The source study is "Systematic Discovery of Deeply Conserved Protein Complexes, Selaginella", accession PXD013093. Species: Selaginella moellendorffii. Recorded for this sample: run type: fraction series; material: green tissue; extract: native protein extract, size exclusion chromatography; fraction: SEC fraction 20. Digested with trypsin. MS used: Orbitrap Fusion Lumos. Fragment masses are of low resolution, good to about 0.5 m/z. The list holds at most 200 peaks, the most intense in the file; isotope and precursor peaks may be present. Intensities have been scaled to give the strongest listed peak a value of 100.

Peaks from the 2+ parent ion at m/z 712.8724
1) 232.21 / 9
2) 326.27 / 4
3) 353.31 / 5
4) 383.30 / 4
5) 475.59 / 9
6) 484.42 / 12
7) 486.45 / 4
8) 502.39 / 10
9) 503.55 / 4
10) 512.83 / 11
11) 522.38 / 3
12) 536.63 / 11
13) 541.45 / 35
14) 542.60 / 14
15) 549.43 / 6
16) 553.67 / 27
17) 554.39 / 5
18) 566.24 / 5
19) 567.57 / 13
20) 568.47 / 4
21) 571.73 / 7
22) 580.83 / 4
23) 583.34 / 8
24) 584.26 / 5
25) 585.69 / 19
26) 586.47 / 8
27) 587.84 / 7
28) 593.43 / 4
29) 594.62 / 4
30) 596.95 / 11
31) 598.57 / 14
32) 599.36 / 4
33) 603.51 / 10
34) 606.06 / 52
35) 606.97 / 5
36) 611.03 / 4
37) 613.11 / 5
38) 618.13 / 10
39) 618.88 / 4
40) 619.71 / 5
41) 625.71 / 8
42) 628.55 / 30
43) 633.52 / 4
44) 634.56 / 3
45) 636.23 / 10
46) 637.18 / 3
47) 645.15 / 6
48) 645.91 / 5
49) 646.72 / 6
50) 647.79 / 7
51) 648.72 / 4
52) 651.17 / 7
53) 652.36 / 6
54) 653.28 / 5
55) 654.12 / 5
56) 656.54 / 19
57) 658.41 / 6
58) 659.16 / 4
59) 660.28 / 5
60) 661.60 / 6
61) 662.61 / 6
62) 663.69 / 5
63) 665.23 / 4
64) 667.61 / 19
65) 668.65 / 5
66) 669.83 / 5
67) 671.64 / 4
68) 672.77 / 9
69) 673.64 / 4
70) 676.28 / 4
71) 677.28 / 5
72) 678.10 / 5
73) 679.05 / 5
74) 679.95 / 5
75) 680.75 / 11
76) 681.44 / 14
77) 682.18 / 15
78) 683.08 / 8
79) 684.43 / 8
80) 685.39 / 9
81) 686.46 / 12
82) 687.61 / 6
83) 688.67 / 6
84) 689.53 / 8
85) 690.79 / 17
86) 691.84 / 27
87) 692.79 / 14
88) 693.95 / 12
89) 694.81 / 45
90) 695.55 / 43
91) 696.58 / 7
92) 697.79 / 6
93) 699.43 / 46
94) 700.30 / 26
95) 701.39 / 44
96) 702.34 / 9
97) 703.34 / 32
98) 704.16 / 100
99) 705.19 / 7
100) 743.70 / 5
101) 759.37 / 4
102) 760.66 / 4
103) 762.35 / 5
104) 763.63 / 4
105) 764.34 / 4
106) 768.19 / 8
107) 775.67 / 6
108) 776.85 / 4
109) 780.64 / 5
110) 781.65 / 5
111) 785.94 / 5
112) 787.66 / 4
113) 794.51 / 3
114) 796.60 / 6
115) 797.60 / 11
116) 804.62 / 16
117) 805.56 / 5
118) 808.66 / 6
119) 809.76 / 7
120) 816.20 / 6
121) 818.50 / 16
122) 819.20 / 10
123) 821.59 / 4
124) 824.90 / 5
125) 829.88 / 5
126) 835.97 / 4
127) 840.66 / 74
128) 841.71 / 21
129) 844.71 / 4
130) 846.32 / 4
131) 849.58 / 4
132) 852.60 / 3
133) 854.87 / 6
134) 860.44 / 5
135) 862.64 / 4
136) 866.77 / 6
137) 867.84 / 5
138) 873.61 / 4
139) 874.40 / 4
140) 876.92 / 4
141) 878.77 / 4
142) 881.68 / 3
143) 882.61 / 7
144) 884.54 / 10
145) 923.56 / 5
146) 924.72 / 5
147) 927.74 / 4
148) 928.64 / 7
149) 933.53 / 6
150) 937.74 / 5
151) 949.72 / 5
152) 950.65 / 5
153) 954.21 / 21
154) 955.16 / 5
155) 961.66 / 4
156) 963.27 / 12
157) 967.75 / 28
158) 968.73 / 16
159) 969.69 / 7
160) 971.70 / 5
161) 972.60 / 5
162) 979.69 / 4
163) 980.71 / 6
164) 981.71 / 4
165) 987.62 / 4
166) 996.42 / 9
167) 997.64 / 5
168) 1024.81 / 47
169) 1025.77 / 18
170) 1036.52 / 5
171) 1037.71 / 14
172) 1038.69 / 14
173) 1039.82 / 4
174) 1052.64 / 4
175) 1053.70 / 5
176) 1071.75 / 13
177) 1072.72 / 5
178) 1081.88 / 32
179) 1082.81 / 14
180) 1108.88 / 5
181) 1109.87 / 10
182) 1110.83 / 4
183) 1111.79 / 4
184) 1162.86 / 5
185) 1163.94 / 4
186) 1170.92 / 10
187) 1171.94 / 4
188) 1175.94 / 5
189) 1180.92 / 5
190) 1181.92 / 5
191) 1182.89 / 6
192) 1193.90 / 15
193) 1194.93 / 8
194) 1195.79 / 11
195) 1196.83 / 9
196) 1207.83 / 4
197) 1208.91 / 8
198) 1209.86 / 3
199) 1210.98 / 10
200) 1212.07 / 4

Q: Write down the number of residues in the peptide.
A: Residue count: 14.

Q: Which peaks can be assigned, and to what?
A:
y2 +GR 232.21
y6 628.55
y7 +D 743.70
y8 +P 840.66
y9 +S 927.74
y10 +P 1024.81
y11 +G 1081.88
y12 +E 1210.98
y12++ 606.06
y13++ +T 656.54
b8 797.60
b9 +S 884.54
b12 +PLV 1193.90
b6-H2O 567.57
y5 or y11++ 541.45
p-H2O++ 704.16
b6-H2O isotope 568.47
y8 isotope 841.71
y10 isotope 1025.77
y11 isotope 1082.81
b12 isotope 1194.93
y12 isotope 1212.07

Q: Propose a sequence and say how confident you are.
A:
* LTEGPSPDSPLVGR - 99%

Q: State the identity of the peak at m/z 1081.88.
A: The peak at m/z 1081.88 is y11: the last 11 residues (GPSPDSPLVGR), charge 1+.